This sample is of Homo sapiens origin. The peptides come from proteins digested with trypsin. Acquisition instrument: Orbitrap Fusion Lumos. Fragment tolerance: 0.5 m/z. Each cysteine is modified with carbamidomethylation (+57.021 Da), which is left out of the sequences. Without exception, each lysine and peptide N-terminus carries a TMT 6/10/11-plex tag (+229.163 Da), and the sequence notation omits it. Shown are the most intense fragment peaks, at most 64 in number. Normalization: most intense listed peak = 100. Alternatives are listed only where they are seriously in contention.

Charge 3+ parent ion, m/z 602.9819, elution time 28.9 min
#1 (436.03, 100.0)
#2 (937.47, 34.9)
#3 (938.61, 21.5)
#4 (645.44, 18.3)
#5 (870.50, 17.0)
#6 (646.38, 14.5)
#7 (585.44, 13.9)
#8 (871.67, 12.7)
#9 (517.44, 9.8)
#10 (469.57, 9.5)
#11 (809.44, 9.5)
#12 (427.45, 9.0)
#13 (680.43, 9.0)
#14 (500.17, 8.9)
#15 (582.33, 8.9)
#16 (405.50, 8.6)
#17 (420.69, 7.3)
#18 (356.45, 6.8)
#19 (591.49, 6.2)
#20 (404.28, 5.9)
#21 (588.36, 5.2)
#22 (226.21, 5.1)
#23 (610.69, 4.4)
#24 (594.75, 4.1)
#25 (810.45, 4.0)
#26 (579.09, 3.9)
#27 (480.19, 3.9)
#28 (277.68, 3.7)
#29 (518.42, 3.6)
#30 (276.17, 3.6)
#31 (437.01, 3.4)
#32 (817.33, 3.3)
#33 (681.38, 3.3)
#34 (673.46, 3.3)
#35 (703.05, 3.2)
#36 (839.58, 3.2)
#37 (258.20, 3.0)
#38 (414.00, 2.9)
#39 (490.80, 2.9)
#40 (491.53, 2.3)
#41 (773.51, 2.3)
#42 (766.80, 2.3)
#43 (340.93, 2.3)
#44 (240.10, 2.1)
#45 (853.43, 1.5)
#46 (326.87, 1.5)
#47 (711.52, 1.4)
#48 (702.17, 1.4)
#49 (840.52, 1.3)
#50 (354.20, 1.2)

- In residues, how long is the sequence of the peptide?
  Residues: 14.

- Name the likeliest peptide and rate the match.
  LS(ph)GLEQPQGALQTR 0.99

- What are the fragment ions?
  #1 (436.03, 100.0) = y8^2
#2 (937.47, 34.9) = b6
#3 (938.61, 21.5) = b6 13C
#4 (645.44, 18.3) = y6
#5 (870.50, 17.0) = y8
#6 (646.38, 14.5) = ?
#7 (585.44, 13.9) = ?
#8 (871.67, 12.7) = ?
#9 (517.44, 9.8) = y4
#10 (469.57, 9.5) = ?
#11 (809.44, 9.5) = b5
#12 (427.45, 9.0) = ?
#13 (680.43, 9.0) = b4
#14 (500.17, 8.9) = y9^2
#15 (582.33, 8.9) = ?
#16 (405.50, 8.6) = b5^2
#17 (420.69, 7.3) = ?
#18 (356.45, 6.8) = ?
#19 (591.49, 6.2) = ?
#20 (404.28, 5.9) = y3
#21 (588.36, 5.2) = y5
#22 (226.21, 5.1) = ?
#23 (610.69, 4.4) = ?
#24 (594.75, 4.1) = ?
#25 (810.45, 4.0) = b5 13C
#26 (579.09, 3.9) = ?
#27 (480.19, 3.9) = ?
#28 (277.68, 3.7) = ?
#29 (518.42, 3.6) = y4 13C
#30 (276.17, 3.6) = y2
#31 (437.01, 3.4) = ?
#32 (817.33, 3.3) = ?
#33 (681.38, 3.3) = b4 13C
#34 (673.46, 3.3) = ?
#35 (703.05, 3.2) = ?
#36 (839.58, 3.2) = b6-H3PO4
#37 (258.20, 3.0) = y2-H2O
#38 (414.00, 2.9) = ?
#39 (490.80, 2.9) = ?
#40 (491.53, 2.3) = ?
#41 (773.51, 2.3) = y7
#42 (766.80, 2.3) = ?
#43 (340.93, 2.3) = ?
#44 (240.10, 2.1) = ?
#45 (853.43, 1.5) = ?
#46 (326.87, 1.5) = ?
#47 (711.52, 1.4) = b5-H3PO4
#48 (702.17, 1.4) = ?
#49 (840.52, 1.3) = b6-H3PO4 13C
#50 (354.20, 1.2) = ?

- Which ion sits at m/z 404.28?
  The signal at m/z 404.28 is annotated y3: the last 3 residues (QTR), charge 1+.